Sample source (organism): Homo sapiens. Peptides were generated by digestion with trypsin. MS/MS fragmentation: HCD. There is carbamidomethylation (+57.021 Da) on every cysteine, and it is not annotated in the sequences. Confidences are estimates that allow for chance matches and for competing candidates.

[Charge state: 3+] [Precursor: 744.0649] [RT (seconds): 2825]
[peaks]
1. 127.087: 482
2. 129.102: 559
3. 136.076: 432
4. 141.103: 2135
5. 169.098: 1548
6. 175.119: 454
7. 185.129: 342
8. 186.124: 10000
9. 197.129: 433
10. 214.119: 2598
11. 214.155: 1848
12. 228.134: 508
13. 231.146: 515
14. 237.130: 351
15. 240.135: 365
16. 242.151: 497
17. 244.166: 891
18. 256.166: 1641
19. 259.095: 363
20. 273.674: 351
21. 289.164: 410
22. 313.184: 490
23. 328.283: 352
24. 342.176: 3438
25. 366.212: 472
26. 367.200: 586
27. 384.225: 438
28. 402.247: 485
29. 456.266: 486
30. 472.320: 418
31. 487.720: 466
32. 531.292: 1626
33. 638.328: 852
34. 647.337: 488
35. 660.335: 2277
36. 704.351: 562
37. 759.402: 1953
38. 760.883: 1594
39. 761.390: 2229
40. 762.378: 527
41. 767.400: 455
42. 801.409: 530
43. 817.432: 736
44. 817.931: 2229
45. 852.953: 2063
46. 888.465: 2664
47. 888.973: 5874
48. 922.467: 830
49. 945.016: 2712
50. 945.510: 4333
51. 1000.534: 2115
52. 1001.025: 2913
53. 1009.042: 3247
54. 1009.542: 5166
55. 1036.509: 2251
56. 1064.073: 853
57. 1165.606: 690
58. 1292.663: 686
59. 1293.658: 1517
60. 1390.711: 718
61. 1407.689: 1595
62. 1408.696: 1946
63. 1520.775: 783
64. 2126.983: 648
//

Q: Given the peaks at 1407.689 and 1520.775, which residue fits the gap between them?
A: A difference of 113.086 is observed; it matches leucine or isoleucine (L/I), residue mass 113.084.

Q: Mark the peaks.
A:
| m/z | ion |
|---|---|
| 136.08 | imm(Y) |
| 175.12 | y1 |
| 185.13 | int. IA |
| 186.12 | a2 |
| 214.12 | b2 |
| 214.16 | int. QI-28 |
| 228.13 | int. VQ |
| 242.15 | int. QI |
| 256.17 | int. IAA |
| 259.10 | int. EE |
| 289.16 | y2 |
| 342.18 | b3 |
| 384.23 | int. QIAA |
| 402.25 | y3 |
| 531.29 | y4 |
| 638.33 | y10-17(2+) |
| 660.34 | y5 |
| 704.35 | y11(2+) |
| 759.40 | y6 |
| 760.88 | y12(2+) |
| 761.39 | y12(2+) M+1 |
| 817.43 | y13(2+) |
| 852.95 | y14(2+) |
| 888.47 | y15(2+) |
| 922.47 | y7 |
| 945.02 | y16(2+) |
| 945.51 | y16(2+) M+1 |
| 1000.53 | y17-17(2+) |
| 1009.04 | y17(2+) |
| 1009.54 | y17(2+) M+1 |
| 1036.51 | y8 |
| 1292.66 | y10 |
| 1407.69 | y11 |
| 1408.70 | y11 M+1 |
| 1520.78 | y12 |

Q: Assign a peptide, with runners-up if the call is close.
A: NVQIAAILDQKNYVEELNR
Confidence: 99%

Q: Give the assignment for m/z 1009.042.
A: At m/z 1009.042 the ion is y17(2+), which denotes the last 17 residues (QIAAILDQKNYVEELNR), charge 2+.